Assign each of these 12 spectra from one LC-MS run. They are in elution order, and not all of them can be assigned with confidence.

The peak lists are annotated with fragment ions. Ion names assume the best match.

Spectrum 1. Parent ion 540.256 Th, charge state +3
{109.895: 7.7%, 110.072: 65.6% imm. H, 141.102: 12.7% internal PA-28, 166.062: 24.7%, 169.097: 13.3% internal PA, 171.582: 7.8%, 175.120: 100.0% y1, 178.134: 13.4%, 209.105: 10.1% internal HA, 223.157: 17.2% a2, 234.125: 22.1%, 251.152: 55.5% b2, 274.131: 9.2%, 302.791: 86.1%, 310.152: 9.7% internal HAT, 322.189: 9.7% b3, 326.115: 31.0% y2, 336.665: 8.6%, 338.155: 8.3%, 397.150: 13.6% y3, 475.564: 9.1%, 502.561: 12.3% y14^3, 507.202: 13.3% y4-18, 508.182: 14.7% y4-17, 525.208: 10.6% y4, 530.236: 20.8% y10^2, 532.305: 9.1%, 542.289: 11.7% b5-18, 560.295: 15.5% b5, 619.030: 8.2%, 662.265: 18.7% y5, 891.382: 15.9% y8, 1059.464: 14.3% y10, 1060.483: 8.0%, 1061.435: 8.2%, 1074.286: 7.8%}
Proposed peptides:
* LHATHPAGTAHQAC(triox)R, 0.90

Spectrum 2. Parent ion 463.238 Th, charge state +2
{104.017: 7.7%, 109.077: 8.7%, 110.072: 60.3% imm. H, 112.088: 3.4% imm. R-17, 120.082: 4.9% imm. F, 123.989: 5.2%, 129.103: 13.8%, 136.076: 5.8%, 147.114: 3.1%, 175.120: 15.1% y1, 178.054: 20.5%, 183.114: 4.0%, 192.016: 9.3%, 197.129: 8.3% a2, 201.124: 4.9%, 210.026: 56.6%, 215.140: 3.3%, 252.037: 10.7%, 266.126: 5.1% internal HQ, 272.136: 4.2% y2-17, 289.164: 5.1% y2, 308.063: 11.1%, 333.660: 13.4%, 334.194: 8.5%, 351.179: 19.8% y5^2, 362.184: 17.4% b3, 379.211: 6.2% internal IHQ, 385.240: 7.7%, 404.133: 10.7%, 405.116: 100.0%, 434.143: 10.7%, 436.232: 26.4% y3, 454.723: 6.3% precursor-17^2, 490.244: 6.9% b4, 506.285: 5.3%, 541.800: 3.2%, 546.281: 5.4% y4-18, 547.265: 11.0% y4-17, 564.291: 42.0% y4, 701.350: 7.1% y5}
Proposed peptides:
* (pyro)-EIHQFNR, 0.75

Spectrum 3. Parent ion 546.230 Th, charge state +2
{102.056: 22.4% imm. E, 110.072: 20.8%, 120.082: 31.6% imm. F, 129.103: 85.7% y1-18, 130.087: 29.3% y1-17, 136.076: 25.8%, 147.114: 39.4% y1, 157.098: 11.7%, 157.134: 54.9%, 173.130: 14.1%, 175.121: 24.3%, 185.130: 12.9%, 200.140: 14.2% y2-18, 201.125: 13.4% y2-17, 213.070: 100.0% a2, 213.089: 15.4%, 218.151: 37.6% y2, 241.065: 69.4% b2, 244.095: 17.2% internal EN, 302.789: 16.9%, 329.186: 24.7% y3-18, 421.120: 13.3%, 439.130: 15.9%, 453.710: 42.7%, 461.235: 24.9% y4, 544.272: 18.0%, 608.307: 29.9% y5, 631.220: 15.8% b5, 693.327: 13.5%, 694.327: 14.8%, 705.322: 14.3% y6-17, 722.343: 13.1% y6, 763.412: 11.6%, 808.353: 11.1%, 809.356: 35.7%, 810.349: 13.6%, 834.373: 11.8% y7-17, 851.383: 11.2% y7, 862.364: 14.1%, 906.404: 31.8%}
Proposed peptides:
* C(pyrocam)PENFNEAK, 0.75

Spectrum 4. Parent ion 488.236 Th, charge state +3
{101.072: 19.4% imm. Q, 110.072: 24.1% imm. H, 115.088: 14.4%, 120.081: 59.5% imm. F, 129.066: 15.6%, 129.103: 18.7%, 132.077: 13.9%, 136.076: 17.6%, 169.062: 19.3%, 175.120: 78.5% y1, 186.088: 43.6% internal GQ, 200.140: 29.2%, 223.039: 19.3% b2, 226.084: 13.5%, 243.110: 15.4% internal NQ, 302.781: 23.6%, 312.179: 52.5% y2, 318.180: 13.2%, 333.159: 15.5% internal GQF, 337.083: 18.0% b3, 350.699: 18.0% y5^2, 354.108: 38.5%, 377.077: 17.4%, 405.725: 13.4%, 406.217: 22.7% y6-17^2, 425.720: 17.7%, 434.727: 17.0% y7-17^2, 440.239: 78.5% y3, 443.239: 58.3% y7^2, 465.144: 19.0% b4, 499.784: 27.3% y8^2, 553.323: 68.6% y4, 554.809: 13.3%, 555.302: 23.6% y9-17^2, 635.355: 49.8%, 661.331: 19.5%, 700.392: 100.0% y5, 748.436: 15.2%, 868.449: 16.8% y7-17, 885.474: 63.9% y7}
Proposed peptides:
* AC(triox)NQLGQFLQHR, 0.90

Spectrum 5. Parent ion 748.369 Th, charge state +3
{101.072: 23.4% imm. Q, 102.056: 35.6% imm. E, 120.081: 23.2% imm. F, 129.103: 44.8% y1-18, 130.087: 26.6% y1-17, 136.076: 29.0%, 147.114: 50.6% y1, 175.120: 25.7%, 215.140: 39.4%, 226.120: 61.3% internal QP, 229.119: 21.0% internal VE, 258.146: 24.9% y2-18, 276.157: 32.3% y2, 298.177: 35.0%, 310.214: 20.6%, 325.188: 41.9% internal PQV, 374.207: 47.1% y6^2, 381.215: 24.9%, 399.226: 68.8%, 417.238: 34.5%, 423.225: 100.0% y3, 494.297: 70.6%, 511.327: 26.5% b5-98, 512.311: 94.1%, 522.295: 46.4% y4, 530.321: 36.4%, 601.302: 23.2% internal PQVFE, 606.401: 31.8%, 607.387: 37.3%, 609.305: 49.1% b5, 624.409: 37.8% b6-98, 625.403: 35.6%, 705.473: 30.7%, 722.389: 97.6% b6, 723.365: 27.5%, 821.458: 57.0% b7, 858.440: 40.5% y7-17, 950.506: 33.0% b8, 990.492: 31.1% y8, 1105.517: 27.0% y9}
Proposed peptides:
* KTS(ph)LVIVESTDDQPQVFEK, 0.75
* KT(ph)SLVIVESTDDQPQVFEK, 0.20
The fragments leave the site open.

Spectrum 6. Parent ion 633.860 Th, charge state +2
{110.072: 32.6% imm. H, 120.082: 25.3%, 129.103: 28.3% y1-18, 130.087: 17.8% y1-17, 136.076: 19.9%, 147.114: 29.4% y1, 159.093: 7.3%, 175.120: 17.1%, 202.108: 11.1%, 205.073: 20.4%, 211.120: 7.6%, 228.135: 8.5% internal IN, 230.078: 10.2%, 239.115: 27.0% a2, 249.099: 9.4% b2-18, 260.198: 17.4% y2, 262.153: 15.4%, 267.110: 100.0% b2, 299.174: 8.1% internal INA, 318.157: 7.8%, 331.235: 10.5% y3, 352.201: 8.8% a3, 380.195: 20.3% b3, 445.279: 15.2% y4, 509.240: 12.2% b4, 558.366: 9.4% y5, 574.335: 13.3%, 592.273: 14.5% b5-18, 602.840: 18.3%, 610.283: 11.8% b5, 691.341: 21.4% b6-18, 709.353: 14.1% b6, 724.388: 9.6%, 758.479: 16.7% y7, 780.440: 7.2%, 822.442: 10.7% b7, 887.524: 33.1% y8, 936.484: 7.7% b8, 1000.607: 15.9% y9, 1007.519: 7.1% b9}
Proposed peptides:
* (fo)-THIETVINALK, 0.85

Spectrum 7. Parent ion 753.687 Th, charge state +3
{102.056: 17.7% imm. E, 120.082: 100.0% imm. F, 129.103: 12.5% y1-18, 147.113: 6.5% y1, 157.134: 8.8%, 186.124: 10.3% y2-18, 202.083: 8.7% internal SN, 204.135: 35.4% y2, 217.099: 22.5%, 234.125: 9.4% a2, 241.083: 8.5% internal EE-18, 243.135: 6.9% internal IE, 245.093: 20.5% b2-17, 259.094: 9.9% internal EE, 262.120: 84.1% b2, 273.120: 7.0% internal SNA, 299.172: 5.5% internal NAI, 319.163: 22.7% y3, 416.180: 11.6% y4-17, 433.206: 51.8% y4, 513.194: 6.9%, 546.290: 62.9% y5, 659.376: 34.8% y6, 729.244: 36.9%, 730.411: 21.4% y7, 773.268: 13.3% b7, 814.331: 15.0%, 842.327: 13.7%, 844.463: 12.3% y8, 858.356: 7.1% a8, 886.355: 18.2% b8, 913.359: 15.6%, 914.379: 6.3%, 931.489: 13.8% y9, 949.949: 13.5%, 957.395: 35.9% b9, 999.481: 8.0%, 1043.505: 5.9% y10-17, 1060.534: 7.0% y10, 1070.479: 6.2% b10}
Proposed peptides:
* FNVGTDDIAIEESNAIINDGK with an aluminium ion in place of three protons (+23.958 Da) (unlocalised), 0.90

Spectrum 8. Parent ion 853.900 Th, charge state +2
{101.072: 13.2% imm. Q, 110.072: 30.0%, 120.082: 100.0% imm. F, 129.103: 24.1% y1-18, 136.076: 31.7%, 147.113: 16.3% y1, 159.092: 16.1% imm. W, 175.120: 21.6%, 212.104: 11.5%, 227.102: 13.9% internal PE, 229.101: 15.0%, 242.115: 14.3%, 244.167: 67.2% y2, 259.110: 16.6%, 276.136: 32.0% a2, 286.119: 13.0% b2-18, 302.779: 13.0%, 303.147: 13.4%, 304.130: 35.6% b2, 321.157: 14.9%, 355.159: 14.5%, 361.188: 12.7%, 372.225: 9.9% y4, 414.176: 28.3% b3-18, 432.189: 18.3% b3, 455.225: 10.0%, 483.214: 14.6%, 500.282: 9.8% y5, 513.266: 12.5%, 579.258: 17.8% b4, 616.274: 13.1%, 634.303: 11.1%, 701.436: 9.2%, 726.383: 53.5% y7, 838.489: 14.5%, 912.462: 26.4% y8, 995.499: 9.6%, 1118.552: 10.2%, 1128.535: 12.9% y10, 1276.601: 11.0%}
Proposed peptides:
* (fo)-QFQFTDWPEQGAPK, 0.85

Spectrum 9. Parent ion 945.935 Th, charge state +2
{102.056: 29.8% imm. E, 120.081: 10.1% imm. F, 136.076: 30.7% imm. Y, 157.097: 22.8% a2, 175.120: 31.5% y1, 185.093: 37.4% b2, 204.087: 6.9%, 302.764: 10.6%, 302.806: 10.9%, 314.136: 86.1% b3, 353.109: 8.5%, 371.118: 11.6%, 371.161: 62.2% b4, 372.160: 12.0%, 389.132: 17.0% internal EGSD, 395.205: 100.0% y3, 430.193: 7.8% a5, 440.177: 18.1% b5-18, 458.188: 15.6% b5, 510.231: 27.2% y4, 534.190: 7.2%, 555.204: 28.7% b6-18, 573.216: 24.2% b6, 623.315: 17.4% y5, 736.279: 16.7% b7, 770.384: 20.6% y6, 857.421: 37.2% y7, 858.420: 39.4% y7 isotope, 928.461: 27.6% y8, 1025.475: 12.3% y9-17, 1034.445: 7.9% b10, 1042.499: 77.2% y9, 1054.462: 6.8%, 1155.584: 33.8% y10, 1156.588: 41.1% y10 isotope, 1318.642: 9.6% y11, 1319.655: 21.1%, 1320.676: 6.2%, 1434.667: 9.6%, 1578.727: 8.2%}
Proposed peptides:
* (fo)-GVEGSDYINASFIDGYR, 0.45
* (fo)-GVEGSDYINASFLDGYR, 0.45
These differ only by I and L, which have the same mass.

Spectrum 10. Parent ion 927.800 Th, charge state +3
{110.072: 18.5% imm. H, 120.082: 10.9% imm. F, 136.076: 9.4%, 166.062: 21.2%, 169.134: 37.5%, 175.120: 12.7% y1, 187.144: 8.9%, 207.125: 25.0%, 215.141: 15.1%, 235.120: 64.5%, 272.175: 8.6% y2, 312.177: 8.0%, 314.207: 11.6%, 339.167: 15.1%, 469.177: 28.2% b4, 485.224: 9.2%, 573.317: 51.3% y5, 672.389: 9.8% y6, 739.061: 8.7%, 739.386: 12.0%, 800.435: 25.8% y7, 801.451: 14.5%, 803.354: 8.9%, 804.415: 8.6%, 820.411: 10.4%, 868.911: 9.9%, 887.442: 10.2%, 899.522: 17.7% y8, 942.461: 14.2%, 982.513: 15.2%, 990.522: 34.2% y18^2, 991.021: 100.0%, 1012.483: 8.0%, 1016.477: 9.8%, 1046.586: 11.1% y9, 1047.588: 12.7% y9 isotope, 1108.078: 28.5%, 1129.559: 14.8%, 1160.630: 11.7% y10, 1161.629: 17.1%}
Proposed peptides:
* C(pyrocam)LDPVPHPINFGGPHNFVQVPGFPR, 0.35

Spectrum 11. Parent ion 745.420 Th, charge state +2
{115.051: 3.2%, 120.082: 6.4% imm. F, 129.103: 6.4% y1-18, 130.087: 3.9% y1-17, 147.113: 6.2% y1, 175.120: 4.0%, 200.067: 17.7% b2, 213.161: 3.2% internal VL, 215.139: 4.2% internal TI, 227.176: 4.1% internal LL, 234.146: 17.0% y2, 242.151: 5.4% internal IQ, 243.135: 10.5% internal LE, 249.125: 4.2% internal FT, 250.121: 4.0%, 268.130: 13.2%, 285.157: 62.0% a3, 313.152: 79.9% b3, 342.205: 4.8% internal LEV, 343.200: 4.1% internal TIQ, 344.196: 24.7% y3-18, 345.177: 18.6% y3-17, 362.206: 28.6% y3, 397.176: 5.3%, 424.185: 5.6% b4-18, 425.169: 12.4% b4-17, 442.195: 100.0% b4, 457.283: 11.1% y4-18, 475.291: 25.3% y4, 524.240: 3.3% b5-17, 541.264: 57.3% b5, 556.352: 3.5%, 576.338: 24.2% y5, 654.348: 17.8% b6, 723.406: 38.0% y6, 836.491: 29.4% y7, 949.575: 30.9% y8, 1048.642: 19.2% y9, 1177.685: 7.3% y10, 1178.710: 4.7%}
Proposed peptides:
* (fo)-GNLEVLLFTIQSK, 0.90

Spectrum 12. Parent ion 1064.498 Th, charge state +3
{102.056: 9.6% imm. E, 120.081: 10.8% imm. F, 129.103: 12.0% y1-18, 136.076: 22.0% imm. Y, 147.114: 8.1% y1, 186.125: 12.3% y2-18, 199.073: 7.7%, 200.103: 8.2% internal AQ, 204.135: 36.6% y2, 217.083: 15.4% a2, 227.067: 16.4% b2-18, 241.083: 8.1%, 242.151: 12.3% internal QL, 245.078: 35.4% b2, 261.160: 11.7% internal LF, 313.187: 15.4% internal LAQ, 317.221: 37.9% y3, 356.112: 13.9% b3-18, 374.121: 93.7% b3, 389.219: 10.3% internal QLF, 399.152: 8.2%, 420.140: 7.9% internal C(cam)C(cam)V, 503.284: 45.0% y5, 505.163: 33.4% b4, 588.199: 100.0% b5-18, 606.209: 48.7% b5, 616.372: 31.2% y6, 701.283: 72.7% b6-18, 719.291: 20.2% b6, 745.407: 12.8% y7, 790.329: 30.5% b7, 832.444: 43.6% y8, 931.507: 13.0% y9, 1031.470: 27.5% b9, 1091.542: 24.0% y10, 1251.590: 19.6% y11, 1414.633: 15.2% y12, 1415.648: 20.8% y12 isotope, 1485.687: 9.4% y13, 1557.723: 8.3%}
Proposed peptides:
* (fo)-SEEMTLAQLFLQSEAAYC(cam)C(cam)VSELGELGK, 0.90

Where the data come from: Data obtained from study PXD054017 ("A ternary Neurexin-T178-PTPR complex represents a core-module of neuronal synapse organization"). Species listed for the study: Mus musculus and Rattus norvegicus. The protein sample was treated with trypsin for digestion. Peptide fragmentation: HCD.